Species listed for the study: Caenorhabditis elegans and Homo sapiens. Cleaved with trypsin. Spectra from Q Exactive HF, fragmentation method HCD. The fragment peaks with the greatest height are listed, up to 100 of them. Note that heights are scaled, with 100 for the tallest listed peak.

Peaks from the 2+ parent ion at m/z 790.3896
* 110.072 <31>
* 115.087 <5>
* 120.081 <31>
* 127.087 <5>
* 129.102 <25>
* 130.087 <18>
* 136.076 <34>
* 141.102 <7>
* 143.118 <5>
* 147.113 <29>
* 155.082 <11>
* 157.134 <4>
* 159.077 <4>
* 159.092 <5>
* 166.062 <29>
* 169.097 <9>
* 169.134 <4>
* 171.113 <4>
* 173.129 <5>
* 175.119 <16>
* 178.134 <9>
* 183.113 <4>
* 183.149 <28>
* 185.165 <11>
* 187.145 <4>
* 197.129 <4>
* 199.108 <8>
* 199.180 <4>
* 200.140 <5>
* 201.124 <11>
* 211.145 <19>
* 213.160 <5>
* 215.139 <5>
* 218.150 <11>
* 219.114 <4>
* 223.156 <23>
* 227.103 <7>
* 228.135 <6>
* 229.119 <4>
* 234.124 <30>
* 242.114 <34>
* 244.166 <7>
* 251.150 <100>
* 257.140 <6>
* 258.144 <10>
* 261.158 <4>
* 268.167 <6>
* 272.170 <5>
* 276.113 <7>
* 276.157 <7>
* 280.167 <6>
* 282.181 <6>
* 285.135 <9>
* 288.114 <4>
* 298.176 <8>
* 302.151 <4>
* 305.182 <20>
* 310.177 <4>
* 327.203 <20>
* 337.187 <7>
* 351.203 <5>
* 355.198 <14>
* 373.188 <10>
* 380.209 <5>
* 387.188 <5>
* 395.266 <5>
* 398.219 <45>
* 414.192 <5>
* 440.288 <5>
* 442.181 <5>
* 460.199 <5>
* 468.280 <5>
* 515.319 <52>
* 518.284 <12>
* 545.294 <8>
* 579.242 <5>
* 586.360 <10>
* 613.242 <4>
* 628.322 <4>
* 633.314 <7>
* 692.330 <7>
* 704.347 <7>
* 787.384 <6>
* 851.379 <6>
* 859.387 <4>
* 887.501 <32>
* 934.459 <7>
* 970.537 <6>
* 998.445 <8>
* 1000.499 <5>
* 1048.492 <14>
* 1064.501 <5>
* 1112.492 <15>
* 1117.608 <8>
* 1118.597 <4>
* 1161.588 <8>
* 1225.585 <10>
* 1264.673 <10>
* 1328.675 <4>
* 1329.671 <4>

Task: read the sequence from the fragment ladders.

The precursor at m/z 790.3896 with charge 2+ has a neutral mass of 1578.765 Da.

Reading from the C-terminal end, the y series starts at water plus a proton (19.018):
y1 147.113: +128.095 = K
y2 276.157: +129.044 = E
y4 518.284: +242.127 = perhaps E + L/I, or K + N (order unknown)
y5 633.314: +115.030 = D
y6 704.347: +71.033 = A
y7 851.379: +147.032 = M(+15.99)
y8 998.445: +147.066 = F
y9 1112.492: +114.047 = N
y10 1225.585: +113.093 = L/I
Last y -> MH+ (whole peptide): 354.19 = residues left unassigned

With a proton (1.007) as the starting point, the b ladder from the N-terminus reads:
b 242.114: +241.107 = residues left unassigned
b 355.198: +113.084 = L/I
b 468.280: +113.082 = L/I

That gives [gap 241.107]LLNFM[Oxidation]AD[gap 242.127]EK; these steps do not settle the rest. Each L may be isoleucine.

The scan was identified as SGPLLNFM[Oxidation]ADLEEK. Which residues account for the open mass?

SGP accounts for the 241.107 gap (calc. 241.106).
LE accounts for the 242.127 gap (calc. 242.127).
Calculated mass 1578.760 Da; observed 1578.765 Da.

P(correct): 99%
Annotated peaks:
m/z 242.114: b3
m/z 120.081: imm(F)
m/z 147.113: y1
m/z 129.102: y1-H2O
m/z 327.203: a4
m/z 130.087: y1-NH3
m/z 1112.492: y9
m/z 1048.492: y9-CH4SO
m/z 355.198: b4
m/z 518.284: y4
m/z 1225.585: y10
m/z 258.144: y2-H2O
m/z 998.445: y8
m/z 1161.588: y10-CH4SO
m/z 276.157: y2
m/z 704.347: y6
m/z 337.187: b4-H2O
m/z 633.314: y5
m/z 851.379: y7
m/z 268.167: int GPL
m/z 787.384: y7-CH4SO
m/z 440.288: a5
m/z 387.188: y3-H2O
m/z 468.280: b5
Further peaks fit a co-eluting peptide: LHFFM[Oxidation]PGFAPLSAK [z=2] - y2 218.150, b2 251.150, y3 305.182, b3 398.219, y5 515.319, y6 586.360, y9 887.501, b9 1064.501, y12 1328.675